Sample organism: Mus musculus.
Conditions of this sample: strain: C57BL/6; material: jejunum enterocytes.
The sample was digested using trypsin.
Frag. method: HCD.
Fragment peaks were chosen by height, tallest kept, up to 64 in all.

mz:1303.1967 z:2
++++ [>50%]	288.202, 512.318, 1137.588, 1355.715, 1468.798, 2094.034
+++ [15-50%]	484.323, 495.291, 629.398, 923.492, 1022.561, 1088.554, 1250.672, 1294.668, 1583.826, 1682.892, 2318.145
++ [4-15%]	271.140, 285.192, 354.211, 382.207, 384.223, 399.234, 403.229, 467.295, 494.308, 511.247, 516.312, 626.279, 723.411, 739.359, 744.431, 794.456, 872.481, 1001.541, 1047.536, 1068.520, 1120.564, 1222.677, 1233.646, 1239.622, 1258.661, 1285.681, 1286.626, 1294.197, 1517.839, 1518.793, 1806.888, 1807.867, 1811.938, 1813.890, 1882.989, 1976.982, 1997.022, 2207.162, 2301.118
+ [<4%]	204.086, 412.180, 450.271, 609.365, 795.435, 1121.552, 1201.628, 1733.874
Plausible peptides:
1) KGVNLPNAEVDLPGLSEQDLLDLR, probability 0.99
Elemental formula: C113H189N31O39; Calculated monoisotopic mass: 2604.3759 Da; Precursor mass error: +1.1 ppm; Explained intensity: 82%; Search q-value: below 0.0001; From protein: Pyruvate kinase PKLR (Pklr, P53657); Residues: 250-273; Species: Mus musculus; Neutral mass: 2604.379 Da
Assignments: 271.14: internal-GVN, 285.19: b3, 288.20: y2, 382.21: b4-NH3, 384.22: internal-GVNL, 399.23: b4, 403.23: y3, 412.18: internal-PNAE, 484.32: a5, 494.31: b5-H2O, 495.29: b5-NH3, 511.25: internal-PNAEV, 512.32: b5, 516.31: y4, 609.37: b6, 626.28: internal-PNAEVD, 629.40: y5, 723.41: b7, 744.43: y6, 794.46: b8, 872.48: y7, 923.49: b9, 1022.56: b10, 1047.54: y19 2+, 1088.55: y9, 1120.56: b11-NH3, 1137.59: b11, 1201.63: y10, 1222.68: a12, 1233.65: b12-NH3, 1250.67: b12, 1258.66: y11, 1294.20: precursor-H2O 2+, 1294.67: precursor-NH3 2+, 1355.72: y12, 1468.80: y13, 1517.84: b15, 1583.83: y14, 1682.89: y15, 1811.94: y16, 1882.99: y17, 1976.98: b19, 1997.02: y18, 2207.16: y20